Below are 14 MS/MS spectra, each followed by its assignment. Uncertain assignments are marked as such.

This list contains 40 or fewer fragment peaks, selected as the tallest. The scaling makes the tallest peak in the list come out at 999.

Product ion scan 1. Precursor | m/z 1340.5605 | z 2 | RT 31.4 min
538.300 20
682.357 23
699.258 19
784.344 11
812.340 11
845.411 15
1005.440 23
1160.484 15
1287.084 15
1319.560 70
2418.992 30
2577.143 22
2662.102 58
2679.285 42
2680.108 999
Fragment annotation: {"538.300": "y4", "682.357": "y6 +GS", "845.411": "y7 +Y", "1005.440": "y8 +C(cam)", "1319.560": "y11 +PGC(cam)", "2418.992": "y21", "699.258": "b6", "812.340": "b7 +I", "1160.484": "b10 +SNF", "784.344": "a7", "2680.108": "precursor"}
Assignment: NFC(cam)YGGISNFSNPGC(cam)C(cam)YGSSLYR, probability 90%
Modified residues: carbamidomethylation on C3, carbamidomethylation on C15 and carbamidomethylation on C16 | Precursor mass error: +4.6 ppm | Source protein: Keratin-associated protein 7-1 (Krtap7-1, Q9D3I6) | Location: 52-74 | Precursor neutral mass: 2679.106 Da

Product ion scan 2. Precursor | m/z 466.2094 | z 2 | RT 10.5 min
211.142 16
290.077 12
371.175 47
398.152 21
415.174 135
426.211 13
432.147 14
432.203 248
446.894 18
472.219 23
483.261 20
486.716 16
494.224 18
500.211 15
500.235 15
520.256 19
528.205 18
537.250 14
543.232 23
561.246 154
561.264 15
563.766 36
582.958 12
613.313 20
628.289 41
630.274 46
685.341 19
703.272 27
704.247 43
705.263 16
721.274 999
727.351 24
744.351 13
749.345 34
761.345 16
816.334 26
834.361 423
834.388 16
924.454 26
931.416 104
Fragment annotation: {"432.203": "y3 +PC(cam)R", "561.246": "y4 +E", "721.274": "y5 +C(cam)", "834.361": "y6 +I", "211.142": "b2 +PI", "371.175": "b3 +C(cam)", "415.174": "y3-NH3", "543.232": "y4-H2O", "703.272": "y5-H2O", "704.247": "y5-NH3", "931.416": "precursor"}
Assignment: PIC(cam)EPC(cam)R, probability 98%
Modified residues: carbamidomethylation on C3 and carbamidomethylation on C6 | Precursor mass error: -1.0 ppm | Precursor neutral mass: 930.404 Da

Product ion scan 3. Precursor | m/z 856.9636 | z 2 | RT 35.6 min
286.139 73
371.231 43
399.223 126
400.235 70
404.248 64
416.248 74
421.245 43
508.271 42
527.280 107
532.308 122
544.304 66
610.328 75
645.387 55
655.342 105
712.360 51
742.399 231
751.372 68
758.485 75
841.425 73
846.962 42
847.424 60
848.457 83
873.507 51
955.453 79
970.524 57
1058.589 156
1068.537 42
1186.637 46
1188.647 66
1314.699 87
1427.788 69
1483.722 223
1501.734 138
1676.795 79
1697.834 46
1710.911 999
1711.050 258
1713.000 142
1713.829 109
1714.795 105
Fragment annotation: {"404.248": "y4", "532.308": "y5 +Q", "645.387": "y6 +L", "758.485": "y7 +L", "873.507": "y8 +D", "1058.589": "y10 +GQ", "1186.637": "y11 +Q", "1314.699": "y12 +Q", "1427.788": "y13 +L", "286.139": "b2 +(cam)-LD", "399.223": "b3 +L", "527.280": "b4 +Q", "655.342": "b5 +Q", "712.360": "b6 +G", "955.453": "b8 +QD", "1068.537": "b9 +L", "371.231": "a3", "848.457": "precursor-NH3^2"}
Assignment: (cam)-LDLQQGQDLLQGLSK, probability 70%
Precursor neutral mass: 1711.913 Da

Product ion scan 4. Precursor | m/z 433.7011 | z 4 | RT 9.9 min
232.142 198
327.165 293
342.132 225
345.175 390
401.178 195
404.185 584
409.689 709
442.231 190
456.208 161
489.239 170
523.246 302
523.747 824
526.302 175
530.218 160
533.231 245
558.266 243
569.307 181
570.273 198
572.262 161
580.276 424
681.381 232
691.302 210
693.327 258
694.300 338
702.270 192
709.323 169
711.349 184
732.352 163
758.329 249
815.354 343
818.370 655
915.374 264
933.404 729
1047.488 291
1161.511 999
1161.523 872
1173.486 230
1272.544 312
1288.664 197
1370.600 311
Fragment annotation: {"232.142": "y2 +GR", "404.185": "y4 +GN(deam)", "533.231": "y5 +E", "818.370": "y7 +RE", "409.689": "y7^2", "933.404": "y8 +D", "523.747": "y9^2 +L", "1161.511": "y10 +D", "694.300": "y12^2 +PE", "345.175": "b3 +TKD", "442.231": "b4 +P", "401.178": "y7-NH3^2", "915.374": "y8-H2O", "572.262": "y10-H2O^2", "1272.544": "y11-H2O", "1370.600": "y12-NH3", "327.165": "b3-H2O", "530.218": "internal DREE"}
Assignment: TKDPEDLDREEGN(deam)GR, probability 95%
Modified residues: deamidation on N13 | Precursor mass error: +2.6 ppm | Source protein: Nexilin (Nexn, Q7TPW1) | Location: 121-135 | Precursor neutral mass: 1730.775 Da

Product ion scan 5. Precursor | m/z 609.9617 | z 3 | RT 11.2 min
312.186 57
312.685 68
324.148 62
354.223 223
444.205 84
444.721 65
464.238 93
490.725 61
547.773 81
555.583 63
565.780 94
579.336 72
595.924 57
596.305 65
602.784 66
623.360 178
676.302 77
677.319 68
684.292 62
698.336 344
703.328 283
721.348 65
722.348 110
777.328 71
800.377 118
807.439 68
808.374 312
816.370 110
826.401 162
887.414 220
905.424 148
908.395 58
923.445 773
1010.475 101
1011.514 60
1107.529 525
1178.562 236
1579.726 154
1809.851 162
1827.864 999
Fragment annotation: {"464.238": "y4", "698.336": "y6 +AY", "826.401": "y7 +Q", "923.445": "y8 +P", "1010.475": "y9 +S", "1107.529": "y10 +P", "1178.562": "y11 +A", "721.348": "b6", "905.424": "b8 +PS", "565.780": "b10^2 +PQ", "808.374": "y7-H2O", "354.223": "b3-H3PO4", "623.360": "b6-H3PO4", "703.328": "b6-H2O", "312.186": "b6-H3PO4^2", "800.377": "b7-H2O", "807.439": "b8-H3PO4", "887.414": "b8-H2O", "444.205": "b8-H2O^2", "1827.864": "precursor"}
Assignment: RKS(ph)PTAPSPQAYSETK, probability 90%
Modified residues: phosphorylation on S3 | Precursor mass error: +3.8 ppm | Source protein: Cingulin-like protein 1 (Cgnl1, Q6AW69) | Location: 255-270 | Precursor neutral mass: 1826.863 Da

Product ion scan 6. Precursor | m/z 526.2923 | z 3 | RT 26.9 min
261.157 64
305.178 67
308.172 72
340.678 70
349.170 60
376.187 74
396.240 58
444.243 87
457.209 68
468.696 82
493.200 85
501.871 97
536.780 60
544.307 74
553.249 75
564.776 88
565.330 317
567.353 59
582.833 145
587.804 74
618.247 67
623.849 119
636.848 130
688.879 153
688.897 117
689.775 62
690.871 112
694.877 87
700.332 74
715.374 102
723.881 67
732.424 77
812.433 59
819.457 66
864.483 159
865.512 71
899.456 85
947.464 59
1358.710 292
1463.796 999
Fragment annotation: {"305.178": "y3 +ASK", "565.330": "y5 +FI", "340.678": "y6^2 +D", "864.483": "y8 +AL", "688.879": "y12^2", "1463.796": "y13 +S", "636.848": "b11^2", "723.881": "y13-NH3^2", "261.157": "internal FI", "376.187": "internal LDF"}
Assignment: ISNVNK(cam)ALDFIASK, probability 35%
Precursor neutral mass: 1575.855 Da

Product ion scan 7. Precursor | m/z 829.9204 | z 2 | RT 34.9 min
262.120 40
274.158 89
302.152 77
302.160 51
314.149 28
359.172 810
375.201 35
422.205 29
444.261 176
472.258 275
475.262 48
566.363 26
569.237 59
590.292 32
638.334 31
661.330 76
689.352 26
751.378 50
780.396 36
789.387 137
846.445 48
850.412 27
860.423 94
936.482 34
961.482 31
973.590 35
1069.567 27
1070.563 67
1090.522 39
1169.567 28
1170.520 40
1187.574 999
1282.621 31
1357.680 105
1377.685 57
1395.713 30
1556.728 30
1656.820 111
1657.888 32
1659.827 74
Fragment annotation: {"846.445": "y7", "961.482": "y8 +D", "1090.522": "y9 +E", "1187.574": "y10 +P", "1357.680": "y12 +GI", "302.152": "b2 +(cam)-IM", "359.172": "b3 +G", "472.258": "b4 +I", "1169.567": "y10-H2O", "1282.621": "y11-H2O", "274.158": "a2", "444.261": "a4"}
Assignment: (cam)-IMGIPEDEQMGLLR, probability 40%
Precursor neutral mass: 1657.826 Da

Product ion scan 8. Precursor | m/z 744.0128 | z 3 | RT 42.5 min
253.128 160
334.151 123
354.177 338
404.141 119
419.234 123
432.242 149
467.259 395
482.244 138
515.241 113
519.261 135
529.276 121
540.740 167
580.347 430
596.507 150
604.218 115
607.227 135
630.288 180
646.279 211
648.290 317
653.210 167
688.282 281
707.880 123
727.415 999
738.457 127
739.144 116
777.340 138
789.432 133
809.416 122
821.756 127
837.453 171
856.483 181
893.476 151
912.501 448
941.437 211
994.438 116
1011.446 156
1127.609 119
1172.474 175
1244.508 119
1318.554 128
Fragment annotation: {"253.128": "y2 +PH", "354.177": "y3 +T", "467.259": "y4 +L", "580.347": "y5 +I", "727.415": "y6 +F", "912.501": "y8 +GQ", "519.261": "b5", "648.290": "b6 +E", "1011.446": "b9 +YEA", "1318.554": "b11 +C(cam)F", "837.453": "y7-H2O", "419.234": "y7-H2O^2", "630.288": "b6-H2O"}
Assignment: FGSVQEYEAC(cam)FGQFILTPH, probability 99%
Modified residues: carbamidomethylation on C10 | Precursor mass error: -1.6 ppm | Source protein: Multifunctional protein CAD (Cad, B2RQC6) | Location: 2152-2170 | Precursor neutral mass: 2229.017 Da

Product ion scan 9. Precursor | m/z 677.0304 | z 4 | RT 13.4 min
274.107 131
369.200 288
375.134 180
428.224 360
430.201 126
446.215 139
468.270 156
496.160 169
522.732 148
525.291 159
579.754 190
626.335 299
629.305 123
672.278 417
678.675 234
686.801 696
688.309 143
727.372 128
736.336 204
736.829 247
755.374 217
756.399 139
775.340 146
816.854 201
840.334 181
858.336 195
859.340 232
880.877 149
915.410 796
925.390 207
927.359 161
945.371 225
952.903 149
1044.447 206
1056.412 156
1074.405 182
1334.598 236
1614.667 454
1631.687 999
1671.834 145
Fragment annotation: {"369.200": "y2 +H(cam)R", "468.270": "y3 +V", "525.291": "y4 +G", "626.335": "y5 +T", "755.374": "y6 +E", "915.410": "y7 +C(cam)", "1044.447": "y8 +E", "522.732": "y8^2", "579.754": "y9^2 +N", "686.801": "y11^2 +DV", "736.336": "y12^2 +V", "1631.687": "y13 +C(cam)", "880.877": "y14^2 +E", "952.903": "y16^2 +GS", "672.278": "b6", "858.336": "b8 +EG", "945.371": "b9 +S", "1074.405": "b10 +E", "1614.667": "y13-NH3", "840.334": "b8-H2O", "927.359": "b9-H2O", "1056.412": "b10-H2O", "375.134": "internal C(cam)VD"}
Assignment: GYHANEEGSEC(cam)VDVNEC(cam)ETGVH(cam)R, probability 75%
Precursor neutral mass: 2704.092 Da

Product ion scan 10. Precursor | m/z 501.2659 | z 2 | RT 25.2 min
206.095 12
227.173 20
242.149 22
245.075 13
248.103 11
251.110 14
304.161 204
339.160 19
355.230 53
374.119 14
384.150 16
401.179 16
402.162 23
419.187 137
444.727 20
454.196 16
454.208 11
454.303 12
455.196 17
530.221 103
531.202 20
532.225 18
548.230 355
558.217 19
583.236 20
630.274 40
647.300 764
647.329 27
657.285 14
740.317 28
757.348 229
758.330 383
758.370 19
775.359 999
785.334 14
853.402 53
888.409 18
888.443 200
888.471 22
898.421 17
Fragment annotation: {"304.161": "y2 +ER", "419.187": "y3 +D", "548.230": "y4 +E", "647.300": "y5 +V", "775.359": "y6 +Q", "888.443": "y7 +L", "444.727": "y7^2", "227.173": "b2 +LL", "355.230": "b3 +Q", "454.303": "b4 +V", "401.179": "y3-H2O", "402.162": "y3-NH3", "530.221": "y4-H2O", "531.202": "y4-NH3", "630.274": "y5-NH3", "757.348": "y6-H2O", "758.330": "y6-NH3", "242.149": "internal LQ", "245.075": "internal ED", "374.119": "internal EDE"}
Assignment: LLQVEDER, probability 99%
Modified residues: none | Precursor mass error: -1.7 ppm | Precursor neutral mass: 1000.517 Da

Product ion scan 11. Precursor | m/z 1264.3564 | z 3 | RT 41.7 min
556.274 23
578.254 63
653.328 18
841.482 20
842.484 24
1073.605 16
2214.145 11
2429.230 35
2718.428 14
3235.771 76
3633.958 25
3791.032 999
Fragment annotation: {"841.482": "y9", "2718.428": "y29", "3235.771": "y34", "556.274": "b6", "653.328": "b7 +P", "1073.605": "b11", "2214.145": "b23", "2429.230": "b26 +GSA", "3791.032": "precursor"}
Assignment: ASPATQPPPLLPPSTPGPDATVVGSAPTPLLPPSATAAVK plus a sodium ion in place of a proton (+21.982 Da), site not determined, probability 40%
Precursor neutral mass: 3790.047 Da

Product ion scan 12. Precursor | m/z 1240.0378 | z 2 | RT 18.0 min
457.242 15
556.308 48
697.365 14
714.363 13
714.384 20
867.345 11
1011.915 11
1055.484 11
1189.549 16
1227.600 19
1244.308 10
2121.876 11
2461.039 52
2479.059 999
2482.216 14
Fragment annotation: {"867.345": "y9", "1011.915": "y21^2", "2121.876": "y22 +V", "457.242": "b5", "556.308": "b6 +V", "714.384": "b8 +GT", "2479.059": "precursor"}
Assignment: SGNVVVGTPNAC(cam)APC(cam)AGAGAC(cam)SGGC(cam)K, probability 60%
Precursor neutral mass: 2478.061 Da

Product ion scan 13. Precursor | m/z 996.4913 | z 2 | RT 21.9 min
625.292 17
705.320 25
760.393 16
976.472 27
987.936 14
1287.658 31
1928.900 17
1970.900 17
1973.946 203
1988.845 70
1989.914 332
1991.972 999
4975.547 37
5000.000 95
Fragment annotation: {"760.393": "y8", "976.472": "y10 +TD", "1287.658": "y13 +PTI", "705.320": "b5", "1991.972": "precursor"}
Assignment: (cam)-QKEFDPTITDGSLSGPSR, probability 25%; QK(cam)EFDPTITDGSLSGPSR, probability 5%
These differ only in where the modification sits.
Precursor neutral mass: 1990.968 Da

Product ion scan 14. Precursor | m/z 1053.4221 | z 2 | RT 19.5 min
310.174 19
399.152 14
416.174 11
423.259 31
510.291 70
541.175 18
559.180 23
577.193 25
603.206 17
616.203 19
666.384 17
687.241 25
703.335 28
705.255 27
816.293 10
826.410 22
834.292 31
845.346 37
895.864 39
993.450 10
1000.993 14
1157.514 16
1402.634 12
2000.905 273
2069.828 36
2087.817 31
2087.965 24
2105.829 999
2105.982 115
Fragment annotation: {"310.174": "y2 +YK", "423.259": "y3 +L", "510.291": "y4 +S", "666.384": "y6 +GV", "826.410": "y7 +C(cam)", "1157.514": "y10 +N(deam)DT", "845.346": "y15^2", "895.864": "y16^2 +T", "577.193": "b5", "705.255": "b7 +GA", "834.292": "b8 +E", "399.152": "b4-H2O", "559.180": "b5-H2O", "616.203": "b6-H2O", "687.241": "b7-H2O", "816.293": "b8-H2O", "2105.829": "precursor"}
Assignment: EGETC(cam)GAEDN(deam)DTC(cam)GVSLYK, probability 95%
Modified residues: carbamidomethylation on C5, deamidation on N10 and carbamidomethylation on C13 | Precursor mass error: +4.5 ppm | Source protein: Fibulin-2 (Fbln2, P37889) | Location: 488-506 | Precursor neutral mass: 2104.830 Da

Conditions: Species of origin: Mus musculus. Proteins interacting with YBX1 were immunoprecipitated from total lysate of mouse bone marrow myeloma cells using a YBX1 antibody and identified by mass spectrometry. Recorded for this sample: material: bone marrow myeloma cells; treatment: immunoprecipitation with anti-YBX1 antibody; extract: YBX1 immunoprecipitate, in-gel trypsin digest. The proteins had been digested by trypsin. Peptides were fragmented with CID and the spectra were recorded on Q Exactive HF.